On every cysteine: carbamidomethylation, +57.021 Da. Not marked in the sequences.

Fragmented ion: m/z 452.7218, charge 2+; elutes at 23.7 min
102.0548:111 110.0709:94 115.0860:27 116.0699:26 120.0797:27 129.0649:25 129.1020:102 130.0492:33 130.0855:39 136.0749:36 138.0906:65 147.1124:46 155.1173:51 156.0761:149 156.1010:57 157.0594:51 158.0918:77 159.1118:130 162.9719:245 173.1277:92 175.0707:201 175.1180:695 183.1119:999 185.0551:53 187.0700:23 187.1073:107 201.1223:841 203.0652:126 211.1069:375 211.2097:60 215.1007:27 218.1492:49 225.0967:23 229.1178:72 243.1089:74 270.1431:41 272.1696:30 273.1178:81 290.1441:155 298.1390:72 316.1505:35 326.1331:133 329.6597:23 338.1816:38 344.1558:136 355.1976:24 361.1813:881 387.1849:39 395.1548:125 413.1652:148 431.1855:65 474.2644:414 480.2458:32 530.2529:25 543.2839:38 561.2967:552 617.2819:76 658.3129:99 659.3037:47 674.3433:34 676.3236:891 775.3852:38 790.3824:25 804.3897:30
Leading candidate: EVDSLADR
Chance of being right: 99%
Monoisotopic mass: 903.4298 Da | Bonds covered: 7 of 7 | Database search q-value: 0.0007 | Order not shown by the fragments: none
Assignments:
a1 102.0548
y1-17 158.0918
internal DS-28 175.0707
y1 175.1180
internal DS-18 185.0551
internal AD 187.0700
internal VD-28 187.1073
a2 201.1223
internal DS 203.0652
b2-18 211.1069
internal VD 215.1007
b2 229.1178
y2-17 273.1178
y2 290.1441
a3 316.1505
b3-18 326.1331
y6-18^2+ 329.6597
y3-17 344.1558
y3 361.1813
internal DSLA 387.1849
b4-18 413.1652
y4 474.2644
y5-18 543.2839
y5 561.2967
y6-18 658.3129
y6 676.3236
y7 775.3852

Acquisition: Protease: trypsin. Which instrument? Q Exactive HF-X.